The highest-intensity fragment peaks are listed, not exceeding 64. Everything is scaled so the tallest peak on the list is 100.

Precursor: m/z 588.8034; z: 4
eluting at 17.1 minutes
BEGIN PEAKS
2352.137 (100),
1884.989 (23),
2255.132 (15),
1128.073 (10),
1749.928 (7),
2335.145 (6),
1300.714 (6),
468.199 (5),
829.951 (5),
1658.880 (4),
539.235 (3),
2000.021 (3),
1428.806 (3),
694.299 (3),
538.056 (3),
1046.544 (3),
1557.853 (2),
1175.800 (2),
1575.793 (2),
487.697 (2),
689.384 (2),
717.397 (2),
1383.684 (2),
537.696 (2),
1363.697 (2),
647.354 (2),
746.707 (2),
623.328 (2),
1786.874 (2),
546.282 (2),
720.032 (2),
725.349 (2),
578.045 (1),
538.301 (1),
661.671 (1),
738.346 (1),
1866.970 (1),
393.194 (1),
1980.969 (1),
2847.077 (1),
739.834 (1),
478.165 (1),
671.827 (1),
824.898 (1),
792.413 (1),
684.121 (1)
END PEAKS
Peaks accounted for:
mz,ion
468.199,internal PGTDP
546.282,y4
694.299,b7
720.032,y18 3+
829.951,y13 2+
1128.073,y19 2+
1300.714,y10
1428.806,y11
1557.853,y12
1658.880,y13
1866.970,y15-H2O
1884.989,y15
2000.021,y16
2255.132,y19
Candidate peptides:
1) PPGTDPETEKLIREKDEELR	90%
PTMs: none
Precursor error: -5.3 ppm
Backbone bonds with an ion: 9 of 19
Order not fixed by the main ion series: G3-T4, P6-E7, L11-D16, E17-R20

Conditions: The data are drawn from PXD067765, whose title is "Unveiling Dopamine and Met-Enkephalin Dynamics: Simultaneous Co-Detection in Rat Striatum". Sample source (organism): Rattus norvegicus. Recorded for this sample: material: striatal slice releasate; extract: C18 microbead capture. The analysis was done without digesting the sample with a protease. Acquisition instrument: timsTOF Pro 2.